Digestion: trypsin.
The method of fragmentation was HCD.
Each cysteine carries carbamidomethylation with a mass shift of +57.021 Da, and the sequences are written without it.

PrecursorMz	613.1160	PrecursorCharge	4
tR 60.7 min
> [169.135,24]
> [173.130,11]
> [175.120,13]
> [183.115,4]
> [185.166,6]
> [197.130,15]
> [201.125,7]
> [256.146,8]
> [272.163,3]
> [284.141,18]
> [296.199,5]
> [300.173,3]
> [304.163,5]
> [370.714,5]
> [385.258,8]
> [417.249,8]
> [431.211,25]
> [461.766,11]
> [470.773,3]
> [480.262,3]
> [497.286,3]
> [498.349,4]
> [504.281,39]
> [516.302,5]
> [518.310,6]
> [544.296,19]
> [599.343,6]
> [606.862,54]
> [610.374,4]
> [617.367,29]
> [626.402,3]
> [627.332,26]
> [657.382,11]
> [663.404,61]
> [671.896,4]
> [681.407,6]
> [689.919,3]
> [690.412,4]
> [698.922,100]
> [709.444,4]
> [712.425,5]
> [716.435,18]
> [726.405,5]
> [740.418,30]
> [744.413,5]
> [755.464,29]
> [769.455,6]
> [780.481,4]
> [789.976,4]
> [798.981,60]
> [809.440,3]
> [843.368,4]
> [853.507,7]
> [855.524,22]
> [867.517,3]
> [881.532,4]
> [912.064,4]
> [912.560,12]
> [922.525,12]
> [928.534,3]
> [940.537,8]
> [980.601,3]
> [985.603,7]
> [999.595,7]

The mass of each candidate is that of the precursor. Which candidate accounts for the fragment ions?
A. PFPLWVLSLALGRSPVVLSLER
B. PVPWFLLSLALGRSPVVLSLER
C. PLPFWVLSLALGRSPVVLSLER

B
Matched fragment ions of the b and y series: 19 for A, 24 for B and 19 for C.

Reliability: near certain, 99%
Assigned peaks: 175.12 = y1, 304.16 = y2, 417.25 = y3, 504.28 = y4, 617.37 = y5, 716.44 = y6, 912.56 = y8, 999.60 = y9, 606.86 = y11++, 663.40 = y12++, 698.92 = y13++, 755.46 = y14++, 798.98 = y15++, 855.52 = y16++, 912.06 = y17++, 985.60 = y18++, 197.13 = b2, 480.26 = b4, 627.33 = b5, 740.42 = b6, 853.51 = b7, 940.54 = b8, 769.46 = b14++, 867.52 = b16++, 689.92 = y13-H2O++, 690.41 = y13-NH3++, 789.98 = y15-H2O++, 922.53 = b8-H2O, 169.14 = a2, 599.34 = a5, 712.43 = a6, 173.13 = LS-CO internal, 183.12 = LS-H2O internal, 201.13 = LS internal, 256.15 = PW-CO internal, 272.16 = SLA internal, 284.14 = PW internal, 296.20 = PVV internal, 431.21 = PWF internal, 544.30 = PWFL internal, 657.38 = PWFLL internal, 744.41 = PWFLLS internal